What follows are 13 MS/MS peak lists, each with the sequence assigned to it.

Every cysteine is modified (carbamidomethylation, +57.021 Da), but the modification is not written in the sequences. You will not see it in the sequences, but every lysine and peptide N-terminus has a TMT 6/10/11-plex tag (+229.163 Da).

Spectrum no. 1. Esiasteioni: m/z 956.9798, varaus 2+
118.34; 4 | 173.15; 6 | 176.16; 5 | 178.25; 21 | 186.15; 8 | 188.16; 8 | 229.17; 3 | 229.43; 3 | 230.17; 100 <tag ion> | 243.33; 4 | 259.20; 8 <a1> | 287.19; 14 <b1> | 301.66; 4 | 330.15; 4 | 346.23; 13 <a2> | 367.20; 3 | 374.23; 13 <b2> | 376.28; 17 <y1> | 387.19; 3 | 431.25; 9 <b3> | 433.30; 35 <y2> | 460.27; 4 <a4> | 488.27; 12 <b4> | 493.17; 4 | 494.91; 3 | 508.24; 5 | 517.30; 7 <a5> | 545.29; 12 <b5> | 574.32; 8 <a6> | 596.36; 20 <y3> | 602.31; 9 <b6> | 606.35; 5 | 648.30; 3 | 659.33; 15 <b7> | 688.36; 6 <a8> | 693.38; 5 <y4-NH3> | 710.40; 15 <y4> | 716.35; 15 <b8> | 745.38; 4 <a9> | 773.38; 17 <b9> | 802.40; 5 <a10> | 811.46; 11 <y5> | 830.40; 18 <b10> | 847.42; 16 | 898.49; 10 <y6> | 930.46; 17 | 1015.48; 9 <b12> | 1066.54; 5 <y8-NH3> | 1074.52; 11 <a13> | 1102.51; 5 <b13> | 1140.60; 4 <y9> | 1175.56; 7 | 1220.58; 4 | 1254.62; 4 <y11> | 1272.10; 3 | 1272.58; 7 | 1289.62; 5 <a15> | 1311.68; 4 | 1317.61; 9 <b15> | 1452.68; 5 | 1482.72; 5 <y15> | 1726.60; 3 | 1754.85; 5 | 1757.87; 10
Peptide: GSGGGGGGGGQGSTNYGK (0.99)

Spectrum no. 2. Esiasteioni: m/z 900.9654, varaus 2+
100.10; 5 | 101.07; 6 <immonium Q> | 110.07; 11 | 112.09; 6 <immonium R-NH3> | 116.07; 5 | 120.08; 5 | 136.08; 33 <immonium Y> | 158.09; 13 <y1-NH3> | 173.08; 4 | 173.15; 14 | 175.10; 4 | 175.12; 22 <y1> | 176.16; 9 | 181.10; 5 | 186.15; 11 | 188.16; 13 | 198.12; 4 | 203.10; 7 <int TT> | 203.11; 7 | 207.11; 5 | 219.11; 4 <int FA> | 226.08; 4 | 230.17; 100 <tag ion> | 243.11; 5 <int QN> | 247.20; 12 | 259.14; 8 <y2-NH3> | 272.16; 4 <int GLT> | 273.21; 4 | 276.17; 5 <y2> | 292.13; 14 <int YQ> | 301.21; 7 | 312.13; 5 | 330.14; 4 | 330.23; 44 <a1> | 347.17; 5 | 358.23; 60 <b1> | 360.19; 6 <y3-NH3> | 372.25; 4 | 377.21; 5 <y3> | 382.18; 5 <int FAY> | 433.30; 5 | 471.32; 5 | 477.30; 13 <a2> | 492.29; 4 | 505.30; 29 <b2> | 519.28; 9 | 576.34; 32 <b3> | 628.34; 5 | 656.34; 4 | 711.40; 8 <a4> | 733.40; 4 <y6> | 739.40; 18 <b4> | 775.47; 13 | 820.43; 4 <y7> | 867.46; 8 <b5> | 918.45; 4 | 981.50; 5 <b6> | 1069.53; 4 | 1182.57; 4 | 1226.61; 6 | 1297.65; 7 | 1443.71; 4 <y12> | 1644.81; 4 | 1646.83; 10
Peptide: QFAYQNSWGLTTR (0.99)

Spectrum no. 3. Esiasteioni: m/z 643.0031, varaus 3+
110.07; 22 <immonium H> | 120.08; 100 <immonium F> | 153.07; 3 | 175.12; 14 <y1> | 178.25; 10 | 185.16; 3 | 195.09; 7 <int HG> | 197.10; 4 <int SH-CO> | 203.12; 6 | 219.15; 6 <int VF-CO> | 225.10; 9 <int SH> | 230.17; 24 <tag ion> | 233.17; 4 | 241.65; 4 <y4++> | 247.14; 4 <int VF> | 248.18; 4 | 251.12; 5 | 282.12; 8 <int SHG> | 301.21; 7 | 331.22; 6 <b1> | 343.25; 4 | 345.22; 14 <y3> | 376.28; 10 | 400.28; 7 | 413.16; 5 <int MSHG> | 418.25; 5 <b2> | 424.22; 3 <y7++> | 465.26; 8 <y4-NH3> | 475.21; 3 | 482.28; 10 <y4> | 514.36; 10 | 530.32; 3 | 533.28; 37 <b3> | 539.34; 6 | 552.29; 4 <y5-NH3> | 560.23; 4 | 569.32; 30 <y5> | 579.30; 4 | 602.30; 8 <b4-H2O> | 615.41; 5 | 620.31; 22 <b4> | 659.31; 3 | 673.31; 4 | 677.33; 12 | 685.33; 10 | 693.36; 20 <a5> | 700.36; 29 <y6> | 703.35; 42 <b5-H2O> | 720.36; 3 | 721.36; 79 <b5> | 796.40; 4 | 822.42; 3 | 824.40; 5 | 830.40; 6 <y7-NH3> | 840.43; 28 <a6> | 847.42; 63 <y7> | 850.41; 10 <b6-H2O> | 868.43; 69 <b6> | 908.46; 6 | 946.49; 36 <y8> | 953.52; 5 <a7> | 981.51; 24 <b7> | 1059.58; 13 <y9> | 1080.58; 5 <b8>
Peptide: TSDSTFLVFMSHGIR (0.99)

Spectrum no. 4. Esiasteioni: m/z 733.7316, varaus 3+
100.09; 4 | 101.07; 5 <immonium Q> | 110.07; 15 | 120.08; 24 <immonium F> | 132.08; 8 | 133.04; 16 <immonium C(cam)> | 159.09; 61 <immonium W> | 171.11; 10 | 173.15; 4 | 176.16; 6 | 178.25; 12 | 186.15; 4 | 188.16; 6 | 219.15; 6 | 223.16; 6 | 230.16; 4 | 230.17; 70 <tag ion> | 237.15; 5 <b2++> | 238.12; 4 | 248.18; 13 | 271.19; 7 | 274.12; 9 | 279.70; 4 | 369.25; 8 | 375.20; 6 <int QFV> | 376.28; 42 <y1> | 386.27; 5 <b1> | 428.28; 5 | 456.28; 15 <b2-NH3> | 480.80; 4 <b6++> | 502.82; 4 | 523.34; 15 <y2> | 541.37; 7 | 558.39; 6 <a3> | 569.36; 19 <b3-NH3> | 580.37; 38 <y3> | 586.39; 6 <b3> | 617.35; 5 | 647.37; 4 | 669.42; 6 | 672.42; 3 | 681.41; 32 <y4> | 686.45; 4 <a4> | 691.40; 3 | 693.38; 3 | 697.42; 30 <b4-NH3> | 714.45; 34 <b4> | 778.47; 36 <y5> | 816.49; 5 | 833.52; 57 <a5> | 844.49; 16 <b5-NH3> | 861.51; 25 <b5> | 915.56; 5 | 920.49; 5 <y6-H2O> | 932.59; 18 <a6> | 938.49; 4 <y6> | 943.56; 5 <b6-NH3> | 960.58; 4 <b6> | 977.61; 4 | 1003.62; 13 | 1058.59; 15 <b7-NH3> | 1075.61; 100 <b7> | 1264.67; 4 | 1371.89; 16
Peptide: RSIQFVDWCPTGFK (0.99)

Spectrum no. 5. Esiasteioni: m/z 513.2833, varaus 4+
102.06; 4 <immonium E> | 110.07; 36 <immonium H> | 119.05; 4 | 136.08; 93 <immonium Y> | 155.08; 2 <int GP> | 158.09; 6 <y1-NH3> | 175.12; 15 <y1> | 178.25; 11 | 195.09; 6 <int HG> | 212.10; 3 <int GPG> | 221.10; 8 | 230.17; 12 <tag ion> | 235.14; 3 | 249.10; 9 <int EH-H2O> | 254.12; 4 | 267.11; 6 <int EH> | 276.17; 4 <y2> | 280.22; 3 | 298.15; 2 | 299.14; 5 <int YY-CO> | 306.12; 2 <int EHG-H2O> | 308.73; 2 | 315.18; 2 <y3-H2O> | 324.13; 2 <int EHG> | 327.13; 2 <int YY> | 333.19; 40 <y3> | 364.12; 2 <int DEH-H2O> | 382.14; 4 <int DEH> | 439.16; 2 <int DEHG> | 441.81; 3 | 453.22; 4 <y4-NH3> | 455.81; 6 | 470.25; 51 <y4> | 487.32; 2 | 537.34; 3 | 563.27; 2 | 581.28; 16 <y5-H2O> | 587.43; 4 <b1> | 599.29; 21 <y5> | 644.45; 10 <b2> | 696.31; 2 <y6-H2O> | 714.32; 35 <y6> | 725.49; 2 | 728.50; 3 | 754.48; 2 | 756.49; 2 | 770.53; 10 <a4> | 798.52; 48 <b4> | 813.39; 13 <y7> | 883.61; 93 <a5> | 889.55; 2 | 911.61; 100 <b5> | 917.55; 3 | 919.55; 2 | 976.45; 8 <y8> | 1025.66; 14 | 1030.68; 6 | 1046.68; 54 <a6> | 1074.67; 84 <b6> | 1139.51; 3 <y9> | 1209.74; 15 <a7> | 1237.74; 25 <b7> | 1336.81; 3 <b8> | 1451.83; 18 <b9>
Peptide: KGPGLYYVDEHGTR (0.99)

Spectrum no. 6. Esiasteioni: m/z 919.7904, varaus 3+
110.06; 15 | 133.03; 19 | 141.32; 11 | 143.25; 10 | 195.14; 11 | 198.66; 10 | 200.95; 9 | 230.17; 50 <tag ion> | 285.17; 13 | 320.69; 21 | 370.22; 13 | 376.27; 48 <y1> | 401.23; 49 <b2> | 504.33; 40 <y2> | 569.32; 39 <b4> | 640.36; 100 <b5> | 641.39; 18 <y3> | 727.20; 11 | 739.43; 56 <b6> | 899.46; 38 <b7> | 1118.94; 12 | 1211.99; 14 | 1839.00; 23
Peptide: GNPAAVCLLENELDEDM[+15.9949]HQK (0.90)

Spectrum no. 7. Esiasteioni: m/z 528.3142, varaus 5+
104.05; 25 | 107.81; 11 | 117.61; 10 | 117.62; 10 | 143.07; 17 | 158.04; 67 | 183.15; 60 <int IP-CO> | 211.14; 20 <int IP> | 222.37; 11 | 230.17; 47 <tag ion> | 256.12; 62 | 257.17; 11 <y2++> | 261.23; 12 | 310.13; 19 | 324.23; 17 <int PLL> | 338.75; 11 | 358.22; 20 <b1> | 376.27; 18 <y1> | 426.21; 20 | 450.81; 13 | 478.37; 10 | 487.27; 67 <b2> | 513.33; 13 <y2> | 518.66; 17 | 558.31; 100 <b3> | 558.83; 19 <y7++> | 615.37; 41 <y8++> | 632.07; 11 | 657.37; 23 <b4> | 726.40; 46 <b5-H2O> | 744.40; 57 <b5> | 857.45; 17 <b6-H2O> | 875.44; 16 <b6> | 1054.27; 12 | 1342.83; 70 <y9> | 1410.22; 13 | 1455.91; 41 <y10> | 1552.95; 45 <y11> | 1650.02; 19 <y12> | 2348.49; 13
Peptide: QEAVSMIPPLLLNVRPHHK (0.99)

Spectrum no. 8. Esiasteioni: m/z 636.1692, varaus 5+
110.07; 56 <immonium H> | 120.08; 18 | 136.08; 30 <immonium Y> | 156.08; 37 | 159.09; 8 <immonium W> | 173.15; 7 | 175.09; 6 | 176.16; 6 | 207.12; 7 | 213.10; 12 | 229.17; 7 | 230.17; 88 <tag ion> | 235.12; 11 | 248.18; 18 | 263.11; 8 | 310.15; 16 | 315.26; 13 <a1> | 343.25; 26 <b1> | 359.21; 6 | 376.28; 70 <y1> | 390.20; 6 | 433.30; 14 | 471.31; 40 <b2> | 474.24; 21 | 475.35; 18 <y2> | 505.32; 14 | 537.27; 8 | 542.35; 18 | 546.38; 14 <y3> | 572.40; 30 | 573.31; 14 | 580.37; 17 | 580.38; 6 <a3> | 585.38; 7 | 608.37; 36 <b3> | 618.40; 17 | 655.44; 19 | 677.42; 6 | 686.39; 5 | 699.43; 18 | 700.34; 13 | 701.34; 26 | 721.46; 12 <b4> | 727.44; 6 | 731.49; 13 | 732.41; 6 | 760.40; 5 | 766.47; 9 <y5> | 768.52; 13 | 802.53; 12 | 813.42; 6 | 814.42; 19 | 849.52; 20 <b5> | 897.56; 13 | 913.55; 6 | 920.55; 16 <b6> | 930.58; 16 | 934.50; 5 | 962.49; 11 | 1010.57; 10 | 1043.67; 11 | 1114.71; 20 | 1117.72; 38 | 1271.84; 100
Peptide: LQHIQAPLSWELVRPHIYGYAVK (0.90)

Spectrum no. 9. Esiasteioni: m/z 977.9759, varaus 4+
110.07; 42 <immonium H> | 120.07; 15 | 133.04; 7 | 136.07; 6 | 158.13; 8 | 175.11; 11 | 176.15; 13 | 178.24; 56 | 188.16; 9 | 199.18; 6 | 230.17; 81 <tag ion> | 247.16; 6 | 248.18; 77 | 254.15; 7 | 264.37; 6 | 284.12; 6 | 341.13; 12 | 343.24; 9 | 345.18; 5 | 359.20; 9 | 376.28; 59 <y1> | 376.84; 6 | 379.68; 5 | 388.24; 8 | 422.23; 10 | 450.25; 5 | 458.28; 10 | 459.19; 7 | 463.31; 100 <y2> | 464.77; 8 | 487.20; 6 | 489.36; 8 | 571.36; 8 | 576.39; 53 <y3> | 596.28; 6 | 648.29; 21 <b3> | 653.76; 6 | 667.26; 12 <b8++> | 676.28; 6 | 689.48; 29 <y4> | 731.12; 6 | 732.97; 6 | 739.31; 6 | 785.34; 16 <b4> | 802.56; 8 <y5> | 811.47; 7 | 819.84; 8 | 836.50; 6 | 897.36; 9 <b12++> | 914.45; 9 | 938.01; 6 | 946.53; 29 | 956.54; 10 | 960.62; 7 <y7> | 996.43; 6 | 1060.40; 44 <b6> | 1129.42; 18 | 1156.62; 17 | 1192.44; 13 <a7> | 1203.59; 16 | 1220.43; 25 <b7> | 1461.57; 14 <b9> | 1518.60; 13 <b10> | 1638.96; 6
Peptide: ECEHCDCLQGFQLTHSLGGGTGSGMGTLLISK (0.90)

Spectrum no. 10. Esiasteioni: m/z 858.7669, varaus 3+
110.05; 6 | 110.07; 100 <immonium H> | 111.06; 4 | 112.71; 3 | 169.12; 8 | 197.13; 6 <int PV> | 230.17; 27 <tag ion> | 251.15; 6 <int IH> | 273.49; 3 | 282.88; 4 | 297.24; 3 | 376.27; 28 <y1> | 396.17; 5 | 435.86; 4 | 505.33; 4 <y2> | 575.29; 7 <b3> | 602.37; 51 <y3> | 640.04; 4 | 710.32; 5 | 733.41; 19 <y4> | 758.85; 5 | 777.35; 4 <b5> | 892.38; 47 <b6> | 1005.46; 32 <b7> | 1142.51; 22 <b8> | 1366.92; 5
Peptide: TEDSDDIHFEPVVQMPEK (0.99)

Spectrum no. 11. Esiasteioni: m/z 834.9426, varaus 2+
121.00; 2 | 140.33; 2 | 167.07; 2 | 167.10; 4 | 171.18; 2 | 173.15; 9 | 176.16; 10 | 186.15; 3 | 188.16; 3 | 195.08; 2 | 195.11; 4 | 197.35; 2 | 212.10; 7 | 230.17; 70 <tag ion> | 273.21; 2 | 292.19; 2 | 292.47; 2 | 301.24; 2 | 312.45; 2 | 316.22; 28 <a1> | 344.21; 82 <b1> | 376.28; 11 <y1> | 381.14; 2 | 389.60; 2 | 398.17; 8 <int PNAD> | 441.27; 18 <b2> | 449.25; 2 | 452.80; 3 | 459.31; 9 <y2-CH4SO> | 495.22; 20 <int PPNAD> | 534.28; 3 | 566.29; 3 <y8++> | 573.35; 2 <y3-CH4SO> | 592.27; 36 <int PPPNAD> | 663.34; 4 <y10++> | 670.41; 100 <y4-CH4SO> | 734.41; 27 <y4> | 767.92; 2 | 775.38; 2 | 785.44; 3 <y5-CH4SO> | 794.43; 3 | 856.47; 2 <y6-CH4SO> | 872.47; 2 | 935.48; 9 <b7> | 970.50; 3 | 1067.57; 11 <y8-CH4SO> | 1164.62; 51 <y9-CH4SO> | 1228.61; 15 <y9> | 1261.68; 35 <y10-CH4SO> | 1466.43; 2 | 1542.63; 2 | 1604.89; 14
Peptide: NPPPNADPNM[+15.9949]K (0.98)

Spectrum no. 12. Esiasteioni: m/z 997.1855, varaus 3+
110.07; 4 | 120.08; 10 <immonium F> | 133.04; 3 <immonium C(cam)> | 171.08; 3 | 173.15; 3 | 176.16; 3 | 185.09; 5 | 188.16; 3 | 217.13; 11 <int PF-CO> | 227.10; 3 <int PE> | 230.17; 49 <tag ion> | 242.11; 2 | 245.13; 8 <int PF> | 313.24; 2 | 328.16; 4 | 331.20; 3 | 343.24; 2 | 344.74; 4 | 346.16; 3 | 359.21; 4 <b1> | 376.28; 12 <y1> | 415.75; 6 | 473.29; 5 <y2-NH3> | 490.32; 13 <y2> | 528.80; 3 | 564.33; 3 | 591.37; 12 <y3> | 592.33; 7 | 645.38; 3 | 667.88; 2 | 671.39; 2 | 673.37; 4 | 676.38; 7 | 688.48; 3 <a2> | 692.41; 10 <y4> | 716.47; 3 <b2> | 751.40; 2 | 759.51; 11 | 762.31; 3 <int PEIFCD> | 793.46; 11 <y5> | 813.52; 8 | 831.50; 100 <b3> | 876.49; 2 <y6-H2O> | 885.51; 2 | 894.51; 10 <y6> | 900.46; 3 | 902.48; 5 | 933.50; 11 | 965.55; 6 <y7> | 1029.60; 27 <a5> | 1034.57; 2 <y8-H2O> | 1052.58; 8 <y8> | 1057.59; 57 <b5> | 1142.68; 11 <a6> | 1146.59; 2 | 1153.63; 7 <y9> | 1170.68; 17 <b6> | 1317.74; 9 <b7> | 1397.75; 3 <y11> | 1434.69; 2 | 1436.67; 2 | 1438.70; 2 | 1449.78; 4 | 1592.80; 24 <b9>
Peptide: EKDPEIFCDPFTSATTTTNK (0.99)

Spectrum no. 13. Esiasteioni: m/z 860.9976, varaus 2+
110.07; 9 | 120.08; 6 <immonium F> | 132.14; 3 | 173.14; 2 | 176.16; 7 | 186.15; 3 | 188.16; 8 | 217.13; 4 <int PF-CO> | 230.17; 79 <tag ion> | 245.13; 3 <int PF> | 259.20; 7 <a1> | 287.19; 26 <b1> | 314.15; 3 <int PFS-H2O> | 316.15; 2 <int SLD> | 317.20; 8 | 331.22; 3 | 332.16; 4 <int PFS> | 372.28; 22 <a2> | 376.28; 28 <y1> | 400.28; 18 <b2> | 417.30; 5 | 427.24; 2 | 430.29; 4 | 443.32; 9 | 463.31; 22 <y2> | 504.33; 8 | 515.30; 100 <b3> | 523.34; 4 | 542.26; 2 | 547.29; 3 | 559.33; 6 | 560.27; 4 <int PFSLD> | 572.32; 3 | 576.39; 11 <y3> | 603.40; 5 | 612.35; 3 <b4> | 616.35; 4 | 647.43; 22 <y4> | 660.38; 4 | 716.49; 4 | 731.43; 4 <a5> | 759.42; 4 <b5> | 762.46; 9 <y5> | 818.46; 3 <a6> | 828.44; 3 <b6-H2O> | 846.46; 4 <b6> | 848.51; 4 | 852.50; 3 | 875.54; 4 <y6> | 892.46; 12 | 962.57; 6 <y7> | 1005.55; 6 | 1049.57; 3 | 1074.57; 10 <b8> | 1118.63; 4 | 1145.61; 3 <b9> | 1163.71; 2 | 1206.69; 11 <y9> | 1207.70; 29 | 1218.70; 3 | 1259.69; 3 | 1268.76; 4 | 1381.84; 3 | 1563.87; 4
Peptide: GIDPFSLDALSK (0.99)

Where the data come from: The sample comes from Homo sapiens. Protein digestion was performed with trypsin. Mass spectrometer used: Q Exactive.